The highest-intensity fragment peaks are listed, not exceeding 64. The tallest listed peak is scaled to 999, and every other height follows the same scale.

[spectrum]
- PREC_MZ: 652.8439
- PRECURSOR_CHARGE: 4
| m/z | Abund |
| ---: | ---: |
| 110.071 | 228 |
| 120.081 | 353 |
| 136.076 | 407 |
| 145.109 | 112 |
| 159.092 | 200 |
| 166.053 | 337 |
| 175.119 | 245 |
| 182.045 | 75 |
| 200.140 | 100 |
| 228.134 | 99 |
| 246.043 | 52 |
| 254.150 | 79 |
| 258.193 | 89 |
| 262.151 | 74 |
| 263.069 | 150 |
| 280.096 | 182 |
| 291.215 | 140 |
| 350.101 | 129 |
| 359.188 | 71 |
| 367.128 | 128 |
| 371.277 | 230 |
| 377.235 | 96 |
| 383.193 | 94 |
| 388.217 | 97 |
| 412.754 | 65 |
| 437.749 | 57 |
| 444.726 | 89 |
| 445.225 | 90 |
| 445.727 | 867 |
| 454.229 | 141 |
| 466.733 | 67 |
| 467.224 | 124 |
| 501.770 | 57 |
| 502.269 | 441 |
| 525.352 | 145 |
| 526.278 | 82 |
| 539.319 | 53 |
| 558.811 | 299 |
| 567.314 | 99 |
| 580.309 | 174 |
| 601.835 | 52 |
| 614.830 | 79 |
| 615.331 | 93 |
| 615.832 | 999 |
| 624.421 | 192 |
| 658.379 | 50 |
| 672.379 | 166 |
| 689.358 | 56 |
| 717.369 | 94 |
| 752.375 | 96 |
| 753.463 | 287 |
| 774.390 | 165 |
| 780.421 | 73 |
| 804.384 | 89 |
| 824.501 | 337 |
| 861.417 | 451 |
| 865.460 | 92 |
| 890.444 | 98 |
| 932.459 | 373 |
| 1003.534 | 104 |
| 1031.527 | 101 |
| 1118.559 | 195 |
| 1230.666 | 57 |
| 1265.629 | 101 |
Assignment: [+144.1021]-QDK[+144.1021]DDIINIFSVASGHLYER - 99%
PTMs: an iTRAQ 4-plex tag on the N-terminus and an iTRAQ 4-plex tag on K3
Molecular formula: C110[13C]6H182N30[15N]2O36
Theoretical neutral mass: 2607.3537 Da
Error: -2.7 ppm
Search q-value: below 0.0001
Neutral mass: 2607.346 Da
Identified fragments: 110.071 [imm(H)], 120.081 [imm(F)], 136.076 [imm(Y)], 145.109 [cleaved tag], 175.119 [y1], 200.140 [IN-CO internal], 228.134 [IN internal], 359.188 [y5++], 388.217 [b4++], 445.727 [b5++], 466.733 [y8++], 467.224 [y3], 502.269 [b6++], 558.811 [b7++], 580.309 [y4], 615.832 [b8++], 672.379 [b9++], 717.369 [y5], 774.390 [y6], 780.421 [b11-H2O++], 861.417 [y7], 890.444 [b5], 932.459 [y8], 1003.534 [b6], 1031.527 [y9], 1118.559 [y10], 1230.666 [b8], 1265.629 [y11]

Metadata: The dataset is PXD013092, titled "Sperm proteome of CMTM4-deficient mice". Species of origin: Mus musculus. Experimental condition: material: sperm; itraq mix: Cmtm4 knockout and wild type. Proteins were cut into peptides with trypsin. Note that the instrument was Q Exactive.